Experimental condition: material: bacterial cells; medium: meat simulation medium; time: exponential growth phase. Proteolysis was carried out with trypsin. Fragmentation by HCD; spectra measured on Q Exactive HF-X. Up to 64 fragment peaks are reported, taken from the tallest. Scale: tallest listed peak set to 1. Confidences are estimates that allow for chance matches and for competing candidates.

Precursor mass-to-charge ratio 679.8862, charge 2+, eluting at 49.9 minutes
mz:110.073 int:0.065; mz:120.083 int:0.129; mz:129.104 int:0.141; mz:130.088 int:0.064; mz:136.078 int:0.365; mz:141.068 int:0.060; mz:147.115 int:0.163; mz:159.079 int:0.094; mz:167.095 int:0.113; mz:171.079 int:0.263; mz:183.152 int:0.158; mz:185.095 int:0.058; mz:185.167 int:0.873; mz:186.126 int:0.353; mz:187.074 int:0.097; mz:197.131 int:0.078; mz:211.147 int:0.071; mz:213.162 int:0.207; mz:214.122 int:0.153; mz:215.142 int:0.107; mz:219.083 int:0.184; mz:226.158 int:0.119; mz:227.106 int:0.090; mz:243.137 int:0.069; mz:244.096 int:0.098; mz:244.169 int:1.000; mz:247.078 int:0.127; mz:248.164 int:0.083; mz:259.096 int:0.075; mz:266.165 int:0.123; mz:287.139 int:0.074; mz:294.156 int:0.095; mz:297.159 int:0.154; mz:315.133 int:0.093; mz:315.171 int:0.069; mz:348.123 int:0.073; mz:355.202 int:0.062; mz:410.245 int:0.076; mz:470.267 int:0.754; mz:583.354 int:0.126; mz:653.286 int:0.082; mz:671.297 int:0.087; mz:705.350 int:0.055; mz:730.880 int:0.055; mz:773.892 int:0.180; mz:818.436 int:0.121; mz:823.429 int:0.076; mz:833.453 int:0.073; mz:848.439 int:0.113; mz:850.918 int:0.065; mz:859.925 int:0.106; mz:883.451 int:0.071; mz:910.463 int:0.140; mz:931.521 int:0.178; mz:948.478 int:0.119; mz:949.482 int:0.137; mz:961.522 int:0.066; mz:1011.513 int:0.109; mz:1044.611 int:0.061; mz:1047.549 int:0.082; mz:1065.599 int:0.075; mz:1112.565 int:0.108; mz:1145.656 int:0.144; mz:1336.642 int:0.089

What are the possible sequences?
NVTIIIDEAAATK, 0.99

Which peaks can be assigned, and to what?
y1 at 147.115; y2 at 248.164; y7 at 705.350; y8 at 818.436; y9 at 931.521; y10 at 1044.611; y11 at 1145.656; b2 at 214.122; b3 at 315.171; y1-H2O at 129.104; y1-NH3 at 130.088; b3-H2O at 297.159; b4-H2O at 410.245; a2 at 186.126

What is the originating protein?
Glucosamine-6-phosphate deaminase (nagB, A0AB35FYL1, Leuconostoc gelidum), residues 220 to 232; it is shared, with other genes numbering 1.

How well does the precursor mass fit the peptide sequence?
+9.2 ppm, based on a calculated m/z of 679.8799.